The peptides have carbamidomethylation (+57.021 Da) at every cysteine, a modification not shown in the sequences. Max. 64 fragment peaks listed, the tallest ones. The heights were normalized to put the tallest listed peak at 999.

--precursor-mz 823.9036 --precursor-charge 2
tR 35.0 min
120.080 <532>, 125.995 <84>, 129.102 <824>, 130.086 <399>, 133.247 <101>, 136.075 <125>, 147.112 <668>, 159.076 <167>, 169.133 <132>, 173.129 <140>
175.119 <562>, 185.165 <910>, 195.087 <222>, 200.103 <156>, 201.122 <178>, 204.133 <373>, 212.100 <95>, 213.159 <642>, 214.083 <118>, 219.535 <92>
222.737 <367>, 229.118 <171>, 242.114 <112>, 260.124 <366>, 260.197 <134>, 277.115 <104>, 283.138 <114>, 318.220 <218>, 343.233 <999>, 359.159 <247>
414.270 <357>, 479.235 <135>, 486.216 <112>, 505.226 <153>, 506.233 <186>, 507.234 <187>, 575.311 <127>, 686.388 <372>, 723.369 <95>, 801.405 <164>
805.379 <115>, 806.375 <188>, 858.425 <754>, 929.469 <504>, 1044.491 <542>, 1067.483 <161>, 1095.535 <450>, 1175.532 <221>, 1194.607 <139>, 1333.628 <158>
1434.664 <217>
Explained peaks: 147.112 -> y1 +K | 343.233 -> y3 +PV | 414.270 -> y4 +A | 686.388 -> y8 | 801.405 -> y9 +N[+0.9840] | 858.425 -> y10 +G | 929.469 -> y11 +A | 1044.491 -> y12 +D | 1175.532 -> y13 +M | 1434.664 -> y16 +TGT | 213.159 -> b2 +LV | 129.102 -> y1-H2O | 130.086 -> y1-NH3 | 185.165 -> a2 | 159.076 -> int. TG | 173.129 -> int. VT-CO | 201.122 -> int. VT | 242.114 -> int. TGT-H2O | 260.124 -> int. TGT
Proposed peptide: LVTGTMDAGN[+0.9840]GGSAAPVK
Probability: 0.98
Modifications: deamidation on N10; Formula: C68H115N19O26S; Calculated mass: 1645.7981 Da; Explained intensity: 58%; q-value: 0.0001; Protein: Golgb1 protein (Golgb1, B2RWW2); Taxon: Mus musculus; Neutral mass: 1645.793 Da; Order not shown by the fragments: L1-V2, T3-T5, G11-A14, P16-V17

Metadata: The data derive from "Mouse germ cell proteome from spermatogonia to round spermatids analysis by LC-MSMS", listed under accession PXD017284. This sample is of Mus musculus origin. Sample details: material: male germ cells; fraction: fraction 1. Proteolysis: trypsin. Note that the data were acquired on Q Exactive HF with HCD fragmentation.